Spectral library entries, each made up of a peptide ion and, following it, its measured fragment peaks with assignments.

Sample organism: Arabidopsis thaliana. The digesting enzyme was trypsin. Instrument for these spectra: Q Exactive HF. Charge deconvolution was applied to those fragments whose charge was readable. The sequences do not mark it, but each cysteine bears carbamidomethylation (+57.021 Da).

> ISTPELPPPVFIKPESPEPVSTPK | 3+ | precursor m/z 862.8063
Ion at 183.113, int. 2 <b2-H2O> / Ion at 199.108, int. 3 <internal-TP> / Ion at 201.124, int. 1 <b2> / Ion at 227.103, int. 9 <internal-PE> / Ion at 244.165, int. 4 <y2> / Ion at 284.161, int. 4 <b3-H2O> /
Ion at 310.140, int. 3 <internal-TPE-H2O> / Ion at 328.150, int. 2 <internal-TPE> / Ion at 340.187, int. 8 <internal-PEL> / Ion at 391.233, int. 1 <internal-PPPV> / Ion at 423.223, int. 2 <internal-PEPV> / Ion at 441.236, int. 2 <internal-TPEL> /
Ion at 453.272, int. 1 / Ion at 492.243, int. 1 / Ion at 510.253, int. 2 <b5-H2O> / Ion at 528.267, int. 2 <b5> / Ion at 538.299, int. 2 <internal-PPPVF> / Ion at 605.327, int. 2 /
Ion at 623.332, int. 1 / Ion at 628.370, int. 2 <y6> / Ion at 651.386, int. 3 <internal-PPPVFI> / Ion at 748.406, int. 1 / Ion at 779.482, int. 3 / Ion at 798.472, int. 3 /
Ion at 854.462, int. 2 <y8> / Ion at 941.493, int. 1 <y9> / Ion at 959.505, int. 5 / Ion at 1072.582, int. 2 / Ion at 1110.546, int. 1 / Ion at 1143.135, int. 5 <y21²⁺> /
Ion at 1167.589, int. 14 <y11> / Ion at 1295.693, int. 3 <y12> / Ion at 1296.692, int. 3 <y12 isotope> / Ion at 1394.753, int. 24 / Ion at 1496.796, int. 1 / Ion at 1702.901, int. 2 /
Ion at 1751.958, int. 5 <y16> / Ion at 1751.972, int. 1 / Ion at 1848.996, int. 1 / Ion at 1849.011, int. 18 <y17> / Ion at 1928.058, int. 2 <y18-H2O> / Ion at 1946.062, int. 100 <y18> /
Ion at 2059.148, int. 12 <y19> / Ion at 2188.203, int. 2 <y20> / Ion at 2285.246, int. 8 <y21> / Ion at 2368.286, int. 6 <y22-H2O> / Ion at 2386.295, int. 1 <y22>
Estimated confidence: 0.99